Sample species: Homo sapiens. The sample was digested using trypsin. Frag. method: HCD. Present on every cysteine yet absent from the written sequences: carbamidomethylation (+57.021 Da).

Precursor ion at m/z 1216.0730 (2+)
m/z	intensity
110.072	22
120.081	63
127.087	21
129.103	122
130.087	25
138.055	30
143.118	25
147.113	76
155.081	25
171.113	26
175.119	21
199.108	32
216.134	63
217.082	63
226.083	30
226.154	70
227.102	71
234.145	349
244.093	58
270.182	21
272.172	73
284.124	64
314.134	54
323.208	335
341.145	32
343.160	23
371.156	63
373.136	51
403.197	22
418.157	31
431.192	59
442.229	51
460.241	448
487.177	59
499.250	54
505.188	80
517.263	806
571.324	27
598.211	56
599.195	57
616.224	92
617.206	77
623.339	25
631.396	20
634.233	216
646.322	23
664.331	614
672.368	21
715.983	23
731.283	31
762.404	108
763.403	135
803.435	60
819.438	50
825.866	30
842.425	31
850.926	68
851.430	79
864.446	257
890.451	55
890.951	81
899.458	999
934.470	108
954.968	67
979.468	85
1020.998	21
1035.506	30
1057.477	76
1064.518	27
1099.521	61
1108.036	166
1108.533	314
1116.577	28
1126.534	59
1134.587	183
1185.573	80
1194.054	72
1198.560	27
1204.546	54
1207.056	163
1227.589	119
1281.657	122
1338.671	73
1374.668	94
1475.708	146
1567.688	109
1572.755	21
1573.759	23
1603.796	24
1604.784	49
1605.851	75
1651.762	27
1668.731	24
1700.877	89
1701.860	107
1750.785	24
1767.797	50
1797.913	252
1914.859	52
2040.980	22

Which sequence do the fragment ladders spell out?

The precursor appears at m/z 1216.0730 with charge 2+; its neutral mass is 2430.131 Da.

From the C-terminus, the y series, with water plus one proton (19.018) as its origin:
y1 147.113: +128.095 = K
y2 234.145: +87.032 = S
y4 460.241: +226.096 = tentatively E + P, order unknown
y5 517.263: +57.022 = G
y6 664.331: +147.068 = F
y7 763.403: +99.072 = V
y8 864.446: +101.043 = T
y9 979.468: +115.022 = D
y10 1126.534: +147.066 = F
y11 1227.589: +101.055 = T
y12 1374.668: +147.079 = F
y13 1475.708: +101.040 = T
y14 1603.796: +128.088 = K
y16 1797.913: +194.117 = tentatively P + P
y18 2040.980: +243.067 = tentatively D + Q, or E + N, order unknown
End of the y ladder to MH+: 390.16 = an unread stretch

Series: b; read from: N-terminus; start: a proton (1.007):
b2 217.082: +216.075 = tentatively D + T, or E + S, order unknown
b ion 505.188: +288.106 = tentatively C(+57.02) + K, or C(+57.02) + Q, order unknown
b ion 634.233: +129.045 = E
b ion 731.283: +97.050 = P
b ion 1057.477: +326.194 = an unread stretch
b ion 1204.546: +147.069 = F
b ion 1567.688: +363.142 = an unread stretch
b ion 1668.731: +101.043 = T
b ion 1767.797: +99.066 = V
b ion 1914.859: +147.062 = F

Across the two ladders, b 217.082 to the complement of y 2040.980: 174.08 = tentatively S + S
Across the two ladders, b 505.188 to the complement of y 2040.980: 114.02 = N
Across the two ladders, b 731.283 to the complement of y 1603.796: 97.07 = P

So far the sequence reads {216.075}{174.08}NEPPKTFTFDTVFG{226.096}SK, with masses in place of the unread parts.

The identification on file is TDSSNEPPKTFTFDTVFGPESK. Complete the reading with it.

216.075 = TD (calculated 216.075)
174.08 = SS (calculated 174.064)
226.096 = PE (calculated 226.095)
Total: 2430.123 Da calculated, 2430.131 Da from the precursor.

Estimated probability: 0.99
Interpreted peaks: y1 = 147.113; y2 = 234.145; y4 = 460.241; y5 = 517.263; y6 = 664.331; y7 = 763.403; y8 = 864.446; y9 = 979.468; y10 = 1126.534; y11 = 1227.589; y12 = 1374.668; y13 = 1475.708; y14 = 1603.796; y15 = 1700.877; y15²⁺ = 850.926; y16 = 1797.913; y16²⁺ = 899.458; y18 = 2040.980; y18²⁺ = 1020.998; y19²⁺ = 1064.518; y20²⁺ = 1108.036; b2 = 217.082; b5 = 505.188; b6 = 634.233; b7 = 731.283; b10 = 1057.477; b11 = 1204.546; b14 = 1567.688; b15 = 1668.731; b16 = 1767.797; b17 = 1914.859; y1-H2O = 129.103; y1-NH3 = 130.087; y2-H2O = 216.134; y4-H2O = 442.229; y5-H2O = 499.250; y6-H2O = 646.322; y10-H2O = 1108.533; y15-NH3²⁺ = 842.425; y16-H2O²⁺ = 890.451; y16-NH3²⁺ = 890.951; y17-H2O²⁺ = 954.968; b4-H2O = 373.136; b5-H2O = 487.177; b6-H2O = 616.224; b6-NH3 = 617.206; b15-H2O²⁺ = 825.866; b16-NH3 = 1750.785; parent-H2O²⁺ = 1207.056; int GP-CO = 127.087; int GP = 155.081; int EP-CO = 199.108; int NE-H2O = 226.083; int PK = 226.154; int EP = 227.102; int NE = 244.093; int GPE = 284.124; int PES = 314.134; int PPK = 323.208; int NEP = 341.145; int GPES = 371.156; int SSNE = 418.157; int FGPE = 431.192; int PPKTF = 571.324; int PPKTFT = 672.368; Imm-F = 120.081; y15²⁺+i = 851.430